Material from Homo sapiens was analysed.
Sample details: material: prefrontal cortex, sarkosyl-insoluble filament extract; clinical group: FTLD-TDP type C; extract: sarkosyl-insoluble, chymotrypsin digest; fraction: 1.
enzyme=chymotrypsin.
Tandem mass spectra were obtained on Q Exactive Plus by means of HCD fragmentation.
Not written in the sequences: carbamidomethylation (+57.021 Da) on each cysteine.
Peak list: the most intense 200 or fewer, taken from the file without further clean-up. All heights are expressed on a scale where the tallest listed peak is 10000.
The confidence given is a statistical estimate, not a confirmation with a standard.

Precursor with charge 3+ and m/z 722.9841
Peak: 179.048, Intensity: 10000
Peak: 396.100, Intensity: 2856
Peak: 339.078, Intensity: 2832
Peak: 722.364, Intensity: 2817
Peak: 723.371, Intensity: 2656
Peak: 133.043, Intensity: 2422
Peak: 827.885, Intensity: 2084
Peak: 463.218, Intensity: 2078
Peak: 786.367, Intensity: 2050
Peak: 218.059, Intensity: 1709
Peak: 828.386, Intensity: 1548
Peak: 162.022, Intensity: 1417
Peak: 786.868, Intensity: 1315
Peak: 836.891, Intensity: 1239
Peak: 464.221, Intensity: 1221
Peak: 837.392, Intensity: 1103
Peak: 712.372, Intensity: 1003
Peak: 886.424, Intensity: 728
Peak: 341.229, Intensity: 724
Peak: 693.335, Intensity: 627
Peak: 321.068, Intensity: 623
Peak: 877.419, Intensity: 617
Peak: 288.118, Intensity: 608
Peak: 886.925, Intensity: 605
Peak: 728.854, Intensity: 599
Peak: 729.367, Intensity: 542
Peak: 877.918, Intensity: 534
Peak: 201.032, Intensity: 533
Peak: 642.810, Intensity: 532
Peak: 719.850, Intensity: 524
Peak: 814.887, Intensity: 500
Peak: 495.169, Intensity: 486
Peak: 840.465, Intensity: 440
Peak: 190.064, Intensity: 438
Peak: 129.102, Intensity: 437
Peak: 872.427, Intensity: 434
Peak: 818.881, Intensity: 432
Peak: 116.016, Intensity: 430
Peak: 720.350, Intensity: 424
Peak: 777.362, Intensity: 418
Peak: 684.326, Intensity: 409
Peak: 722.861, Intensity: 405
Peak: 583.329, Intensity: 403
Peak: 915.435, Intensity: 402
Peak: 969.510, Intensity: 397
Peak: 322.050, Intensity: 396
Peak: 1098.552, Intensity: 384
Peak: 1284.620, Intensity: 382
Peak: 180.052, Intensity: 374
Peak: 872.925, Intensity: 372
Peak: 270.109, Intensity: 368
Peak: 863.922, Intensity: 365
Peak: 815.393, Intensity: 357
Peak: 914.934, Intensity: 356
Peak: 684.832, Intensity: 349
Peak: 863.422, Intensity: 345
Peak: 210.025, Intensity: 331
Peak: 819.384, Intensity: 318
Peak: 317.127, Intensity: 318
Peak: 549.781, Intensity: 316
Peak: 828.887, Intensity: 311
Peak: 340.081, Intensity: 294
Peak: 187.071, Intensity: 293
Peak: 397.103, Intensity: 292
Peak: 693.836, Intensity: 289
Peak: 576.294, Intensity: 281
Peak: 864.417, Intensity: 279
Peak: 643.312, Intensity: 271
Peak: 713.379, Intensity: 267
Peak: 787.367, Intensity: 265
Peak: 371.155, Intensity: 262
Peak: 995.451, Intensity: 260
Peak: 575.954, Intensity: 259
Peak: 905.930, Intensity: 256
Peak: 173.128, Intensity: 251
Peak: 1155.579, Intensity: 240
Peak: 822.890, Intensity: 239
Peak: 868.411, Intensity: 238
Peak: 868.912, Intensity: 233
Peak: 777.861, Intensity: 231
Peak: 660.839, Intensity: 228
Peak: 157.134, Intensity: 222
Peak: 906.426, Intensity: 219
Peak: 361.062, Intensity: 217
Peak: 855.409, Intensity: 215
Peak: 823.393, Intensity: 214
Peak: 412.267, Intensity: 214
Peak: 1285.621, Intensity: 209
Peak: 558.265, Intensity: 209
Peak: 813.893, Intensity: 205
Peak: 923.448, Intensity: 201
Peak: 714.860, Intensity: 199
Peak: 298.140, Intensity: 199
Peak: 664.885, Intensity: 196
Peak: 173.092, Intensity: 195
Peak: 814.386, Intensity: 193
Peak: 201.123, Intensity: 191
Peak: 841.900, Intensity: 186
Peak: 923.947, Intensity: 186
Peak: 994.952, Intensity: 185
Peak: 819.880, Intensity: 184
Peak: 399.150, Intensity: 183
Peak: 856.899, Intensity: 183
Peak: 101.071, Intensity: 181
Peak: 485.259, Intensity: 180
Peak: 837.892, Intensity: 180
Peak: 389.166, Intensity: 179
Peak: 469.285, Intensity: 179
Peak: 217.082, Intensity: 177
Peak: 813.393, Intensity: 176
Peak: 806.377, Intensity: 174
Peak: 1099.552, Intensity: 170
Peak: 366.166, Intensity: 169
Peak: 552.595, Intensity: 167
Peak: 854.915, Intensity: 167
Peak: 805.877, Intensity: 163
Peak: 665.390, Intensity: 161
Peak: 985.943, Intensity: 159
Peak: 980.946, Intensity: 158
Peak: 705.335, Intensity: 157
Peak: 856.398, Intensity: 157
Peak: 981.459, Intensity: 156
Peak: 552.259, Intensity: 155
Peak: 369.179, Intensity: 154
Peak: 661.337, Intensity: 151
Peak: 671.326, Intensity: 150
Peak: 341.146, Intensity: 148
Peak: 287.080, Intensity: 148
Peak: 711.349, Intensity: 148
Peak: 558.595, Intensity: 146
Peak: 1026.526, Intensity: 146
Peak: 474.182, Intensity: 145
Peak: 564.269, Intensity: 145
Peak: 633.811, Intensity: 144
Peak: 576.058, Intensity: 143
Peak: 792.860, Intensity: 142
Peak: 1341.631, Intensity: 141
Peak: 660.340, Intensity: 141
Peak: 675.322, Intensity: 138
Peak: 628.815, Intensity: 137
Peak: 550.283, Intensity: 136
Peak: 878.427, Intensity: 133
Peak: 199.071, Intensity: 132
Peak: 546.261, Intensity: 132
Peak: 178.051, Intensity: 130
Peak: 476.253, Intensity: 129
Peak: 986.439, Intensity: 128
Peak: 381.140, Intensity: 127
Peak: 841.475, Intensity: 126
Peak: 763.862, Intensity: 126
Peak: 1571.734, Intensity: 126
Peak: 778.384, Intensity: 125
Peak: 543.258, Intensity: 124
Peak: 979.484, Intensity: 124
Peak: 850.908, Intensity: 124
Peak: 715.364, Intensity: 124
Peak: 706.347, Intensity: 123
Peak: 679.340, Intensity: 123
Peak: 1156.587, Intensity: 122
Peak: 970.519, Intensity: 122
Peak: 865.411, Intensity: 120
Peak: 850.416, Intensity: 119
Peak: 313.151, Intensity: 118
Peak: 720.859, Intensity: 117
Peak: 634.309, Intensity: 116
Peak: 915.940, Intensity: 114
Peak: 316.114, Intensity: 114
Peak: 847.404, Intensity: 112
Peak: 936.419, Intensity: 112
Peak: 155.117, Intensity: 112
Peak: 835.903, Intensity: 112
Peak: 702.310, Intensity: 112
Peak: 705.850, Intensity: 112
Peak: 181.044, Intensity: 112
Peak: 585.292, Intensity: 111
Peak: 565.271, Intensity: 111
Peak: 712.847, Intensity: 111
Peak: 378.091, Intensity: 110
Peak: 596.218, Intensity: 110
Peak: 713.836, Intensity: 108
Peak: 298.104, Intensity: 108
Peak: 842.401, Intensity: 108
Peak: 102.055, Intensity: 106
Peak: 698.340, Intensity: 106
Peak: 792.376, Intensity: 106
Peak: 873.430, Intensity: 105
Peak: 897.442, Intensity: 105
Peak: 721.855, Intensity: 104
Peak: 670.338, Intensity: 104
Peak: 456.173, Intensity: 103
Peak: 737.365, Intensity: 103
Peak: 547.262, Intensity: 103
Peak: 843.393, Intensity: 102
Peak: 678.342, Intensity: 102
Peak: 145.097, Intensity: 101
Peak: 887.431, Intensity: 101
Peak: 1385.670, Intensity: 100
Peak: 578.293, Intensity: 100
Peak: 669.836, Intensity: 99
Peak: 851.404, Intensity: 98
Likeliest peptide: ALRAGNEKEEGETADTVGCC
Reliability: 99%
Other possibilities: none found
Modifications: only the fixed ones | Elemental formula: C84H139N27O36S2 | Error: -0.6 ppm | Bonds covered: 17 of 19 | From protein: DNA topoisomerase 1 (TOP1, P11387) | Position in protein: 486-505
Ion assignments:
179.05  y1
339.08  y2
396.10  y3
495.17  y4
596.22  y5
341.23  b3
412.27  b4
469.29  b5
583.33  b6
712.37  b7
840.47  b8
969.51  b9
485.26  b9^2
1098.55  b10
549.78  b10^2
1155.58  b11
578.29  b11^2
1284.62  b12
642.81  b12^2
1385.67  b13
693.34  b13^2
728.85  b14^2
1571.73  b15
786.37  b15^2
836.89  b16^2
886.42  b17^2
914.93  b18^2
994.95  b19^2
321.07  y2-H2O
378.09  y3-H2O
476.25  b9-H2O^2
633.81  b12-H2O^2
684.33  b13-H2O^2
719.85  b14-H2O^2
777.36  b15-H2O^2
827.89  b16-H2O^2
877.42  b17-H2O^2
905.93  b18-H2O^2
985.94  b19-H2O^2
157.13  a2
145.10  internal TA-CO
173.09  internal TA
173.13  internal TV-CO
187.07  internal EG
190.06  internal GC-CO
199.07  internal DT-H2O
201.12  internal TV
217.08  internal DT
218.06  internal GC
270.11  internal GET-H2O
288.12  internal GET
298.10  internal EEG-H2O
316.11  internal EEG
317.13  internal VGC
389.17  internal TADT
102.06  immonium E
133.04  immonium C(cam)
180.05  y1+i
340.08  y2+i
397.10  y3+i
550.28  b10^2+i
634.31  b12-H2O^2+i
643.31  b12^2+i
684.83  b13-H2O^2+i
693.84  b13^2+i
713.38  b7+i
720.35  b14-H2O^2+i
720.86  b14-H2O^2+2i
777.86  b15-H2O^2+i
786.87  b15^2+i
787.37  b15^2+2i
828.39  b16-H2O^2+i
828.89  b16-H2O^2+2i
837.39  b16^2+i
837.89  b16^2+2i
841.48  b8+i
877.92  b17-H2O^2+i
878.43  b17-H2O^2+2i
886.93  b17^2+i
887.43  b17^2+2i
906.43  b18-H2O^2+i
915.44  b18^2+i
915.94  b18^2+2i
970.52  b9+i
986.44  b19-H2O^2+i
995.45  b19^2+i
1099.55  b10+i
1156.59  b11+i
1285.62  b12+i